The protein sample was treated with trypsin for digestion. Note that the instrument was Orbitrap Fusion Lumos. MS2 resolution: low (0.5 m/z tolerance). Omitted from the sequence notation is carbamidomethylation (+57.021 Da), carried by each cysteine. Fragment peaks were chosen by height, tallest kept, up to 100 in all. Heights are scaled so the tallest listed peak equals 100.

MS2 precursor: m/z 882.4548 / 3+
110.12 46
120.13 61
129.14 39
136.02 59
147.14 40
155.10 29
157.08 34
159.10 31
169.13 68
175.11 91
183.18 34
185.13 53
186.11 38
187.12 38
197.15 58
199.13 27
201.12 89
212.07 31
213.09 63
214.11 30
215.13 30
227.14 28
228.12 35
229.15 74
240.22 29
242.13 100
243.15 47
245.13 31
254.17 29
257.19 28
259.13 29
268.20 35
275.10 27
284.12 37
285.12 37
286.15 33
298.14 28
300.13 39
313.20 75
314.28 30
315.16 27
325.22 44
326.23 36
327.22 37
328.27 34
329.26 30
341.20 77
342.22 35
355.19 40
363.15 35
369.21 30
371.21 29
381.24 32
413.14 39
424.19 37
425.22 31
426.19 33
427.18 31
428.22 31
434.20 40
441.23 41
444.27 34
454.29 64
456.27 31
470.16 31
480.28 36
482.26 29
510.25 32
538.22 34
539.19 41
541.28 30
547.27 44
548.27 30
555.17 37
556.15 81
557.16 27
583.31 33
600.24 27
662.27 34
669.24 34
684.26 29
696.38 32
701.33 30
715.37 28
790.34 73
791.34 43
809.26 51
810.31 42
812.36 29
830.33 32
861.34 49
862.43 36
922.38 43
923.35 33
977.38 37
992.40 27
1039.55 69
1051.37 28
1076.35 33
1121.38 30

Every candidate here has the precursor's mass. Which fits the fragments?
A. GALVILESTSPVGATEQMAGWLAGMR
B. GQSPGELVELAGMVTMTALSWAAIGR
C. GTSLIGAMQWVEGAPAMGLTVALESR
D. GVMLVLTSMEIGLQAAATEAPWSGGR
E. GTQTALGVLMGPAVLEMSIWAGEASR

Option A. Series b and y, matched ions: 13 for A, 5 for B, 6 for C, 4 for D and 3 for E.

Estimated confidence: secure
Labelled peaks: 175.11 (y1), 363.15 (y3), 434.20 (y4), 547.27 (y5), 790.34 (y7), 861.34 (y8), 992.40 (y9), 129.14 (b2), 242.13 (b3), 341.20 (b4), 454.29 (b5), 696.38 (b7), 157.08 (y1-H2O), 715.37 (y6-H2O), 159.10 (imm W), 791.34 (y7 iso1)